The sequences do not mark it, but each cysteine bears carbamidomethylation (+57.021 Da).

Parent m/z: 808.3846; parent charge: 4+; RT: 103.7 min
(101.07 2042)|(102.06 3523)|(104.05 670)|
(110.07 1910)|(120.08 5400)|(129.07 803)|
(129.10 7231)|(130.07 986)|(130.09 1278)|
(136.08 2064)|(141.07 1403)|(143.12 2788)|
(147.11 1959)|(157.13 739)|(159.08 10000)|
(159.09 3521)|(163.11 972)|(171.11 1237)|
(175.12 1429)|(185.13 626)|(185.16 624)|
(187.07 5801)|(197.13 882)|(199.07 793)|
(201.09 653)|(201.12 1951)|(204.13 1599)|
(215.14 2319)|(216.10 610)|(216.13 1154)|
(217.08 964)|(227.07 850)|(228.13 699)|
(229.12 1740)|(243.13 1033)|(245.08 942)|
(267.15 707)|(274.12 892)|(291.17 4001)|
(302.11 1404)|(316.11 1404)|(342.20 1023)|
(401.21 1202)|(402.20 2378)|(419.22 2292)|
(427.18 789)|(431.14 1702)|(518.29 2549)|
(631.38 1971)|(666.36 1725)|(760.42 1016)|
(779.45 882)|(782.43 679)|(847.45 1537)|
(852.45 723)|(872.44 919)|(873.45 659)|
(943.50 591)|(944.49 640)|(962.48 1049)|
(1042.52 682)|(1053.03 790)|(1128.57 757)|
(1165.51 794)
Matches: {"DAEDWFFSKTEELNREVATN[Deamidated]SELVQSGK": "very likely", "DAEDWFFSKTEELN[Deamidated]REVATNSELVQSGK": "long shot"}
Positional isomers that this scan does not fully resolve.
Modified residues: deamidation on N20
Chemical formula: C140H212N36O52
Precursor mass error: +1.3 ppm
Share of listed intensity explained: 79%
Cleavages seen: 14 of 27
Protein's organism: Homo sapiens
Neutral mass: 3229.509 Da
Explained peaks (best match): immonium Q = 101.07; immonium E = 102.06; immonium F = 120.08; y1-H2O = 129.10; y1-NH3 = 130.09; VA-CO internal = 143.12; y1 = 147.11; a2 = 159.08; immonium W = 159.09; VA internal = 171.11; b2 = 187.07; TN[Deamidated]-H2O internal = 199.07; AE internal = 201.09; EV-CO internal = 201.12; y2 = 204.13; EL-CO internal = 215.14; QS internal = 216.10; SK internal = 216.13; TN[Deamidated] internal = 217.08; ED-H2O internal = 227.07; LN internal = 228.13; EV internal = 229.12; EL internal = 243.13; ED internal = 245.08; DW-CO internal = 274.12; y3 = 291.17; DW internal = 302.11; b3 = 316.11; ELV internal = 342.20; y4-H2O = 401.21; y4-NH3 = 402.20; y4 = 419.22; b4 = 431.14; y5 = 518.29; y6 = 631.38; y7 = 760.42; y8 = 847.45; y16 2+ = 873.45; y9 = 962.48; y19 2+ = 1053.03

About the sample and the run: Biological source: Homo sapiens. Proteolytic enzyme: trypsin. Spectra were acquired by HCD fragmentation.